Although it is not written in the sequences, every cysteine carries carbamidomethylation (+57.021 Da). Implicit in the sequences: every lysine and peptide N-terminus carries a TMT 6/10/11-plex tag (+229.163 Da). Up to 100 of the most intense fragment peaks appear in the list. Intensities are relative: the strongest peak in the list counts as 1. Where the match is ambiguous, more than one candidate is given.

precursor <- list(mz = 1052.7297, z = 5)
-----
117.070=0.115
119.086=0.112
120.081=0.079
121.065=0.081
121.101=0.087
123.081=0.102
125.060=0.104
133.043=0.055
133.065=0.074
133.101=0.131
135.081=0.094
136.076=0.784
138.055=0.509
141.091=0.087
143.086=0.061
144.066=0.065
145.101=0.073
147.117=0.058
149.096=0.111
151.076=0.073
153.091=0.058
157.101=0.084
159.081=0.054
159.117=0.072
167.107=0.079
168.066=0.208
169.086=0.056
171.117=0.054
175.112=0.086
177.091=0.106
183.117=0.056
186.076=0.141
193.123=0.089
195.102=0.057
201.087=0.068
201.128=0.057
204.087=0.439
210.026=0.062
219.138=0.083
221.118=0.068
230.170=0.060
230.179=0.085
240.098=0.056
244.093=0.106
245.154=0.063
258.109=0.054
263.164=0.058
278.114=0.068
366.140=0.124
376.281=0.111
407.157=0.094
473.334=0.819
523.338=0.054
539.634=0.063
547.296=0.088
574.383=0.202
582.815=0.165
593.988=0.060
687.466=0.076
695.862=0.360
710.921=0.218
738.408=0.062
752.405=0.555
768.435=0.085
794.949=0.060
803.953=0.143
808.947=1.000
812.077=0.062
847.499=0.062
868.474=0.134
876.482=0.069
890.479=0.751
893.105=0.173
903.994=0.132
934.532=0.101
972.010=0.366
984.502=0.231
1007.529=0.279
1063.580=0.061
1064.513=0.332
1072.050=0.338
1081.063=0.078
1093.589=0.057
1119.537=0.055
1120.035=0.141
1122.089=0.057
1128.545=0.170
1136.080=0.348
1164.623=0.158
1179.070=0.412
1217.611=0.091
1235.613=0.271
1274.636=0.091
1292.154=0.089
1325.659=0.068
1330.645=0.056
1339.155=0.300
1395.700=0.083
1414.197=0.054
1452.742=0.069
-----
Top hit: RHPYFYAPELLYYAEQYNEILTQ[Deamidated]CCAEADKESCLTPK
ID confidence: 70%
Competing matches: RHPYFYAPELLYYAEQYNEILTQCCAEADKESCLTPK picked at isotope +1 (prob. 20%); anything else (prob. 10%)
Source protein: Albumin (Alb, P07724) | Observed mass: 5258.612 Da
Ions assigned, taking the likeliest candidate: 120.081 = immonium F | 133.043 = immonium C(cam) | 136.076 = immonium Y | 201.087 = int. AE | 230.170 = cleaved tag | 240.098 = int. EQ-H2O | 244.093 = int. NE | 258.109 = int. EQ | 278.114 = int. YN | 376.281 = y1 | 407.157 = int. YNE | 473.334 = y2 | 523.338 = b2 | 539.634 = b11+++ | 547.296 = b6++ | 574.383 = y3 | 582.815 = b7++ | 593.988 = b12+++ | 687.466 = y4 | 695.862 = b9++ | 710.921 = y8++ | 752.405 = b10++ | 768.435 = y9++ | 794.949 = y10-H2O++ | 803.953 = y10++ | 808.947 = b11++ | 812.077 = b17+++ | 847.499 = y5 | 868.474 = y11++ | 890.479 = b12++ | 893.105 = b19+++ | 903.994 = y12++ | 934.532 = y6 | 972.010 = b13++ | 1007.529 = b14++ | 1063.580 = y7 | 1072.050 = b15++ | 1093.589 = b6 | 1119.537 = y15-H2O++ | 1120.035 = y15-NH3++ | 1128.545 = y15++ | 1136.080 = b16++ | 1164.623 = b7 | 1179.070 = y16++ | 1217.611 = b17++ | 1235.613 = y17++ | 1274.636 = b18++ | 1292.154 = y18++ | 1330.645 = b19-NH3++ | 1339.155 = b19++ | 1395.700 = b20++

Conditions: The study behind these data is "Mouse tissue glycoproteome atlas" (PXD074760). The biological material was derived from Mus musculus. Recorded for this sample: strain: C57BL/6N; material: small intestine; extract: glycopeptide enriched (ZIC-HILIC); sex: 5 male and 5 female mice plus pooled reference in one TMT set. Digest: trypsin. The instrument was Orbitrap Exploris 240, and the fragmentation method was HCD.